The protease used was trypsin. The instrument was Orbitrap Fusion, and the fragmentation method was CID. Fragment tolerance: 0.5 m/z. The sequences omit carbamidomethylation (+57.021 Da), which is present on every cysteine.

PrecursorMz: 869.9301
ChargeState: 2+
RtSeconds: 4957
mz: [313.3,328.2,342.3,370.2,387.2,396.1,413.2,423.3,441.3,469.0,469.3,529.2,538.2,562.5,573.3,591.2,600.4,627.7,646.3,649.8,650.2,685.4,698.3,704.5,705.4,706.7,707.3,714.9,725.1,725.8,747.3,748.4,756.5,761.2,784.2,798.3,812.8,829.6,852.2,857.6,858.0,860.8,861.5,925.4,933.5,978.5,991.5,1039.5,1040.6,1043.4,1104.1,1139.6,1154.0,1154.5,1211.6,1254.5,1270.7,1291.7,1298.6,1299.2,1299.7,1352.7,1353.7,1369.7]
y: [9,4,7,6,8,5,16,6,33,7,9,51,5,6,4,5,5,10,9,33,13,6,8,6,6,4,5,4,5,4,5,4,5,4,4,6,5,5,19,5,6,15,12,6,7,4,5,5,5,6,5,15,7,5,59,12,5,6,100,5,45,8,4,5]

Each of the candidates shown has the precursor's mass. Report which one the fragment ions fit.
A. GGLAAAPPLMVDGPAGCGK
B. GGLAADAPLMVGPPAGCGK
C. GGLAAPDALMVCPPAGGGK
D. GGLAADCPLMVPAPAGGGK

Answer: A
Series b and y, matched ions: 16 for A, 7 for B, 5 for C and 7 for D.

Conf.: 0.99
Explained peaks: a5 (342.3), b5 (370.2), a6 (413.2), b6-H2O (423.3), b6 (441.3), b7 (538.2), y7 (646.3), y13++ (649.8), y14++ (685.4), y16++ (756.5), y8 (761.2), p-H2O++ (860.8), b11 (978.5), y10 (991.5), y13 (1298.6), y14-NH3 (1352.7), y14-NH3 iso1 (1353.7), y14 (1369.7)